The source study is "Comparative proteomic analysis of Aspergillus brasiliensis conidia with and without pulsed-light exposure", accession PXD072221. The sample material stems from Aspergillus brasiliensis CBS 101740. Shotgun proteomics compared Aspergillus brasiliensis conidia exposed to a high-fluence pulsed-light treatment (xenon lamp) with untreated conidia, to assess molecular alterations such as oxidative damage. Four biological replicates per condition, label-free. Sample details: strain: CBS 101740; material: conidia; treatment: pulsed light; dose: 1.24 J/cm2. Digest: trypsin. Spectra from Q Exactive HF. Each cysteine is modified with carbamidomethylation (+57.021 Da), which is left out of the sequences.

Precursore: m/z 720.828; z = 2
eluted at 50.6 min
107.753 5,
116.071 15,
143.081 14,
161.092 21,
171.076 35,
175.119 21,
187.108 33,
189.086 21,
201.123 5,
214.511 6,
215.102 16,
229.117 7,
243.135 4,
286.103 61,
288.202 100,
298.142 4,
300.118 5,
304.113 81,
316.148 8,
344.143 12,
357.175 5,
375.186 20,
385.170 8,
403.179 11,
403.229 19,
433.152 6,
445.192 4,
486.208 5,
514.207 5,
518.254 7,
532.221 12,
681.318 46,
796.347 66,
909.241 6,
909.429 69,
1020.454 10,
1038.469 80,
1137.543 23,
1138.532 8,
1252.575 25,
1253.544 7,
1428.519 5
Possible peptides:
* STDVEIDYDDIR, probability 99%
Monoisotopic mass: 1439.6416 Da | Cleavages seen: 10 of 11 | Protein: Nephrocystin 3-like N-terminal domain-containing protein (ASPBRDRAFT_211648, A0A1L9U3L0)
Explained peaks: 288.202 y2, 304.113 b3, 1038.469 y8, 909.429 y7, 796.347 y6, 286.103 b3-18, 681.318 y5, 171.076 b2-18, 187.108 int(DV-28), 1252.575 y10, 1137.543 y9, 189.086 b2, 175.119 y1, 161.092 a2, 375.186 a4, 403.229 y3, 215.102 int(DV), 532.221 b5, 344.143 int(DVE), 403.179 b4, 1020.454 y8-18, 316.148 int(TDV), 385.170 b4-18, 518.254 y4, 229.117 int(VE), 514.207 b5-18, 201.123 int(VE-28), 445.192 int(TDVE), 243.135 int(EI)